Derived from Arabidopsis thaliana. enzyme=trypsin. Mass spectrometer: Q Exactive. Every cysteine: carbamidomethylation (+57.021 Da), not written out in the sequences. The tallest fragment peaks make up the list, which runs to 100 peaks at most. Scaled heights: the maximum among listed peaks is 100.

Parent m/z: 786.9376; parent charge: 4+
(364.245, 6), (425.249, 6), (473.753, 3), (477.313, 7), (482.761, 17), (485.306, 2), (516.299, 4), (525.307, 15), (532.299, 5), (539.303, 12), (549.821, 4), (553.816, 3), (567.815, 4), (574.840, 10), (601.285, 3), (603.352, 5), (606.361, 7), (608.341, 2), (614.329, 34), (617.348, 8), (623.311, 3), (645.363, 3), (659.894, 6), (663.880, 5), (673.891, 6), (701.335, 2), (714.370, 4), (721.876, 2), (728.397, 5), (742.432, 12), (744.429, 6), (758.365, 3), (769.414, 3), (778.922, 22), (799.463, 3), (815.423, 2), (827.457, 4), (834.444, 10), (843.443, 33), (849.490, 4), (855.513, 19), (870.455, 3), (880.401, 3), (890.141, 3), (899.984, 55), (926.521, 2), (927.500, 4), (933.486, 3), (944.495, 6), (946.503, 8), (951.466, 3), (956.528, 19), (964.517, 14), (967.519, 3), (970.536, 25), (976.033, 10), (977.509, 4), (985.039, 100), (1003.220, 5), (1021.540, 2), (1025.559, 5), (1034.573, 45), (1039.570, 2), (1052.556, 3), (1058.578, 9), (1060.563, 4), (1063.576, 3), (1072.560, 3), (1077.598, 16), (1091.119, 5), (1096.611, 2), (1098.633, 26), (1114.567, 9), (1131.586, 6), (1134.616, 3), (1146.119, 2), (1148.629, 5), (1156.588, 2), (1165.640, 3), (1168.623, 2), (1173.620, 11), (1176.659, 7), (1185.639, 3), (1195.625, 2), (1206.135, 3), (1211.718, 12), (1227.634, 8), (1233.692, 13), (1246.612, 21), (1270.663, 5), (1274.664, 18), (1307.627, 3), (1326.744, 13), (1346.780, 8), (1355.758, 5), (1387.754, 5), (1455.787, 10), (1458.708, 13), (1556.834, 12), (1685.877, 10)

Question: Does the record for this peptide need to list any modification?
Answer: No, nothing to report.

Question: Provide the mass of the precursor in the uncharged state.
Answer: Neutral mass = 4 × (m/z − 1.00728) = 3143.721 Da.

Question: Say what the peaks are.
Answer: 614.329 is y5+; 855.513 is y7+ +LK; 970.536 is y8+ +D; 1098.633 is y9+ +K; 549.821 is y9++; 1211.718 is y10+ +I; 606.361 is y10++; 1326.744 is y11+ +D; 663.880 is y11++; 1455.787 is y12+ +E; 728.397 is y12++; 1556.834 is y13+ +T; 778.922 is y13++; 1685.877 is y14+ +E; 843.443 is y14++; 899.984 is y15++ +L; 956.528 is y16++ +I; 985.039 is y17++ +G; 1034.573 is y18++ +V; 1091.119 is y19++ +I; 1148.629 is y20++ +D; 1206.135 is y21++ +D; 1270.663 is y22++ +E; 890.141 is y23+++ +K; 1003.220 is y26+++ +LIL; 849.490 is b7+; 425.249 is b7++; 964.517 is b8+ +D; 482.761 is b8++; 1077.598 is b9+ +I; 539.303 is b9++; 1176.659 is b10+ +V; 1233.692 is b11+ +G; 617.348 is b11++; 1346.780 is b12+ +I; 673.891 is b12++; 967.519 is b17++; 834.444 is y14-H2O++; 976.033 is y17-H2O++; 1025.559 is y18-H2O++; 946.503 is b8-H2O+; 473.753 is b8-H2O++; 1060.563 is b9-NH3+; 608.341 is b11-H2O++

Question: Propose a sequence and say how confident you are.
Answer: HLILKEDDIVGILETEDIKDLKPLNDR (99%)
Another precursor seems to contribute: IALTDNSIVEQALGK (2+, m/z 786.44): 645.363 is y6+; 744.429 is y7+; 1173.620 is y11+; 1274.664 is y12+; 1387.754 is y13+